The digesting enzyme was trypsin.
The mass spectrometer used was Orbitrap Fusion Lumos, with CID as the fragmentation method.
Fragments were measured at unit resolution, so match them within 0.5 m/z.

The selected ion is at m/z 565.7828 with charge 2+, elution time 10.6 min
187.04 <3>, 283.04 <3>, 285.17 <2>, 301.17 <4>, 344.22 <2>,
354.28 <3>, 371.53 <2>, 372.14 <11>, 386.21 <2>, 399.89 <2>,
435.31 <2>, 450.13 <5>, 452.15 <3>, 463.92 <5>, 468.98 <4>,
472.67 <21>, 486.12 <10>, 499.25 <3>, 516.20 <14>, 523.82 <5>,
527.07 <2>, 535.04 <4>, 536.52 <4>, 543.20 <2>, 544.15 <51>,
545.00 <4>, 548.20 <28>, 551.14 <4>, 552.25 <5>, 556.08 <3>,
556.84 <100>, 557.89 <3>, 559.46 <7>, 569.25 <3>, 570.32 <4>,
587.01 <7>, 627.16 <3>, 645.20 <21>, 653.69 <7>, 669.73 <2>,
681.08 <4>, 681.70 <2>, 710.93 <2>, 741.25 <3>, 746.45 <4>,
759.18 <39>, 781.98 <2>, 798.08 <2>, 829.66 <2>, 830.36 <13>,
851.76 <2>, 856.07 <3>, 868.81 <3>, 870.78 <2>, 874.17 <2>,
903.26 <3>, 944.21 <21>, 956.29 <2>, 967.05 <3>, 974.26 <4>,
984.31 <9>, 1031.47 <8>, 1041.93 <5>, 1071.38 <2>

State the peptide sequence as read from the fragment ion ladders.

At charge 2+, a precursor m/z of 565.7828 gives a neutral mass of 1129.551 Da.

y series read C-terminus first; origin at water plus a proton (19.018):
y(n) 544.15: +525.13 = a gap, not read here
y(n) 645.20: +101.05 = T
y(n) 759.18: +113.98 = N
y(n) 830.36: +71.18 = A
y(n) 944.21: +113.85 = N
y(n) 1031.47: +87.26 = S
Intact peptide (MH+) less the final y ion: 99.09 = V

b series, N-terminal residue first, counted from a proton (1.007):
b(n) 187.04: +186.03 = a gap that could be W, or A + D, or E + G, or S + V
b(n) 301.17: +114.13 = N
b(n) 372.14: +70.97 = A
b(n) 486.12: +113.98 = N
b(n) 587.01: +100.89 = T
b(n) 984.31: +397.30 = a gap, not read here
What is left from the last b ion to MH+ less water: 128.24 = K/Q

Result: VSNANT(397.30 Da)(K/Q), incomplete where a mass is shown.

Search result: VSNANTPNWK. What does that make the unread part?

Gap 397.30 -> PNW (397.175)
Its calculated mass is 1129.552 Da, and the precursor gives 1129.551.

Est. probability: 0.99
Peak annotations: y4 = 544.15 | y5 = 645.20 | y6 = 759.18 | y7 = 830.36 | y8 = 944.21 | y8^2 = 472.67 | y9 = 1031.47 | y9^2 = 516.20 | b2 = 187.04 | b3 = 301.17 | b4 = 372.14 | b5 = 486.12 | b6 = 587.01 | b9 = 984.31 | y4-NH3 = 527.07 | y5-H2O = 627.16 | y6-H2O = 741.25 | b3-H2O = 283.04 | b6-H2O = 569.25 | precursor-H2O^2 = 556.84 | y4 iso1 = 545.00